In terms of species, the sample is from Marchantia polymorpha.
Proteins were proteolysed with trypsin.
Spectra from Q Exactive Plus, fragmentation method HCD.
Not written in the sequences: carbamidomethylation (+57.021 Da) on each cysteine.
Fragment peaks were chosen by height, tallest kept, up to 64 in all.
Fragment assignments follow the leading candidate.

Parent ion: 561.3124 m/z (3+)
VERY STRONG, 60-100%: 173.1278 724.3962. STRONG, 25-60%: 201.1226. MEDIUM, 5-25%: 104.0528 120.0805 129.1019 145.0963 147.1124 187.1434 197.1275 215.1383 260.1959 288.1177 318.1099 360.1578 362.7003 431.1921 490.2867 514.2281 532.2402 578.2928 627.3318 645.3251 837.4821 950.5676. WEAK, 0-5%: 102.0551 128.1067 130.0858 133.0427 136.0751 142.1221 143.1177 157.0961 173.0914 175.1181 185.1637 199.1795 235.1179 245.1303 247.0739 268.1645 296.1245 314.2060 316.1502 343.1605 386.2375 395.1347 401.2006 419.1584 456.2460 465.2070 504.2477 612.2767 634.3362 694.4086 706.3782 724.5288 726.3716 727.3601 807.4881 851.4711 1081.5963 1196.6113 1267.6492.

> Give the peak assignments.
y1 at 147.1124 | y2 at 260.1959 | y4 at 490.2867 | y6 at 724.3962 | y6^2 at 362.7003 | y7 at 837.4821 | y8 at 950.5676 | y9 at 1081.5963 | y10 at 1196.6113 | y11 at 1267.6492 | y11^2 at 634.3362 | b2 at 201.1226 | b3 at 314.2060 | y1-H2O at 129.1019 | y1-NH3 at 130.0858 | y6-H2O at 706.3782 | a2 at 173.1278 | int. TA-CO at 145.0963 | int. TA at 173.0914 | int. LT-CO at 187.1434 | int. LT-H2O at 197.1275 | int. LT at 215.1383 | int. PH at 235.1179 | int. ML at 245.1303 | int. DM at 247.0739 | int. TAD at 288.1177 | int. ADM at 318.1099 | int. DML at 360.1578 | int. LTAD at 401.2006 | int. TADM at 419.1584 | int. ADML at 431.1921 | int. PHTE at 465.2070 | int. PHTEL at 578.2928 | immonium E at 102.0551 | immonium M at 104.0528

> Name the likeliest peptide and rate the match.
SILTADMLIPHTELK, confident, 99%